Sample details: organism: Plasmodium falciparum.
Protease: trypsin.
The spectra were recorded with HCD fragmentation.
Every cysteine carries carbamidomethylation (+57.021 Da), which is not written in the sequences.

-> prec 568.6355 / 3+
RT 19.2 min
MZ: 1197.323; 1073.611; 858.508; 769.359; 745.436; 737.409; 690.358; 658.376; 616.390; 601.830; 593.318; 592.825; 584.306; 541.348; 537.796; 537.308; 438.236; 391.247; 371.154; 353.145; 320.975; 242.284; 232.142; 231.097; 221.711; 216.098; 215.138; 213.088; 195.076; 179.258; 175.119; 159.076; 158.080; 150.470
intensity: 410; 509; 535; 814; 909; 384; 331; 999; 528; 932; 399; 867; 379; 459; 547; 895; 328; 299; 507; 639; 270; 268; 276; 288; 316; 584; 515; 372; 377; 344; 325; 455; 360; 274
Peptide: ETGTLESQLEANKRK
Confidence: very high, 99%
Monoisotopic mass: 1702.8850 Da
Precursor mass error: -0.2 ppm
Intensity explained: 58%
Bonds covered: 7 of 14
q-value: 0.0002
Neutral mass: 1702.885 Da
Stretches of unproven order: E1-T2, G3-T4, S7-Q8, A11-K15
Identified fragments:
159.076	internal TG
213.088	b2-H2O+
215.138	internal TL
216.098	internal SQ
231.097	b2+
371.154	b4-H2O+
537.308	y9++
592.825	y10-H2O++
593.318	y10-NH3++
601.830	y10++
616.390	y5+
658.376	y11++
737.409	y13++
745.436	y6+
858.508	y7+
1073.611	y9+